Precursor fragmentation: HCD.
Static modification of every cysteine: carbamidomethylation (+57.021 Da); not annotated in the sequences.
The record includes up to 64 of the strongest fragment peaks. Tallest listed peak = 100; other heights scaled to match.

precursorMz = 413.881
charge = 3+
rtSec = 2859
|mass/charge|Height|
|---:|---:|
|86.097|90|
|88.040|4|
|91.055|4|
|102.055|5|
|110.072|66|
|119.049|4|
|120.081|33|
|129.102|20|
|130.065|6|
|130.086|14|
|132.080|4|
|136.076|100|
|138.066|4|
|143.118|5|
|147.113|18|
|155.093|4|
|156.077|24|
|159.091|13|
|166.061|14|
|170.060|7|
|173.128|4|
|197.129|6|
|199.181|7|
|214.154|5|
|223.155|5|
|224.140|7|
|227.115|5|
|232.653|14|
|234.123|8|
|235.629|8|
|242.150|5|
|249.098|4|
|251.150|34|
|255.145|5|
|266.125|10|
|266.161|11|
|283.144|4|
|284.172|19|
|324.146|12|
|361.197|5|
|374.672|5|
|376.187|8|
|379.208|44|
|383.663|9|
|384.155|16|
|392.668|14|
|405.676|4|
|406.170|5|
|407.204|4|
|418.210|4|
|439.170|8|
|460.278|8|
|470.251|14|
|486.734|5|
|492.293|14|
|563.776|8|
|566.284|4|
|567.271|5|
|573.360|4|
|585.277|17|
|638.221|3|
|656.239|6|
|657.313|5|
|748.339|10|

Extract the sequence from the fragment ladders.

With m/z 413.881 and charge 3+, the precursor has a neutral mass of 1238.621 Da.

y ladder from the C-terminus, baseline water + proton = 19.018:
y1 147.113: +128.095 = K
y2 284.172: +137.059 = H
y3 470.251: +186.079 = W
y4 585.277: +115.026 = D
y5 748.339: +163.062 = Y
Gap between the last y ion and the whole peptide (MH+): 491.29 = a gap that this step does not resolve

The b series goes from the N-terminus, and its starting value is a proton (1.007):
b2 251.150: +250.143 = a gap (could be H + L/I, in either order)
b3 379.208: +128.058 = Q
b4 492.293: +113.085 = L/I

From these steps alone: (250.143 Da)QLYDWHK. L = Leu or Ile.

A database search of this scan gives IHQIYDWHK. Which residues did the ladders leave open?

250.143: IH, 250.143 by calculation
Its calculated mass is 1238.620 Da, and the precursor gives 1238.621.

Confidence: almost certain, 99%
Ions assigned: 136.076 = imm. Y; 86.097 = imm. L/I; 110.072 = imm. H; 379.208 = b3; 251.150 = b2; 129.102 = y1-H2O; 284.172 = y2; 147.113 = y1; 585.277 = y4; 470.251 = y3; 492.293 = b4; 130.086 = y1-NH3; 159.091 = imm. W; 324.146 = int(WH); 266.161 = y2-H2O; 266.125 = int(HQ); 748.339 = y5; 376.187 = y8^3; 563.776 = y8^2; 235.629 = y3^2; 439.170 = int(DWH); 223.155 = a2; 361.197 = b3-H2O; 214.154 = int(QI-CO); 374.672 = y5^2; 567.271 = y4-H2O; 486.734 = y7-NH3^2; 227.115 = y3-NH3^2; 242.150 = int(QI); 88.040 = imm. D